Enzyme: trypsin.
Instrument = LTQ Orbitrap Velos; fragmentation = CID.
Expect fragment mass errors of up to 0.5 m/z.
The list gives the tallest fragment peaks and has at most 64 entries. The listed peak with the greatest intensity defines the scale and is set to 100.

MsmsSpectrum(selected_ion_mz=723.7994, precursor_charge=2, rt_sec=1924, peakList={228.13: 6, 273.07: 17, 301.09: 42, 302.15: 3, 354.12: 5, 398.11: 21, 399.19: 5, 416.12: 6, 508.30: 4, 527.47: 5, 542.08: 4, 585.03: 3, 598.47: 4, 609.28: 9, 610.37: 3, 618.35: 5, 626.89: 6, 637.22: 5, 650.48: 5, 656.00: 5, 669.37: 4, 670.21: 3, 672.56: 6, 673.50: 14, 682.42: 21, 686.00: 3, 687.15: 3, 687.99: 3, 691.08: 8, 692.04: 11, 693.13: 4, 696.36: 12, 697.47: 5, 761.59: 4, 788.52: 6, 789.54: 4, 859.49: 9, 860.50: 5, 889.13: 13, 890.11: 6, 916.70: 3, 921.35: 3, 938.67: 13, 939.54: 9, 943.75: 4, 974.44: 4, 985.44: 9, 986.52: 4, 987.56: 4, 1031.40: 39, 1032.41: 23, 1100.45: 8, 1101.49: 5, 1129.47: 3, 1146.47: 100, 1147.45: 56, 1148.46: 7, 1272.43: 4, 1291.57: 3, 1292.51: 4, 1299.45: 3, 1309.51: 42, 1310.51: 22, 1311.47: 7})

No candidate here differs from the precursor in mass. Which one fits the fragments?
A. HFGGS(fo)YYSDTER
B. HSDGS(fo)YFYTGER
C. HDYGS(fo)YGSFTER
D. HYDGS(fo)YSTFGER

D

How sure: very likely
Fragment assignments: 1146.47: y10 | 1147.45: y10+i | 1309.51: y11 | 301.09: b2 | 1031.40: y9 | 1032.41: y9+i | 1310.51: y11+i | 398.11: b3-H2O | 273.07: a2 | 696.36: y6 | 859.49: y7 | 609.28: y5 | 416.12: b3 | 399.19: b3-H2O+i | 860.50: y7+i | 697.47: y6+i | 508.30: y4 | 1292.51: y11-NH3 | 974.44: y8 | 1272.43: b11 | 1129.47: y10-NH3 | 610.37: y5+i | 921.35: b8-H2O | 1291.57: y11-H2O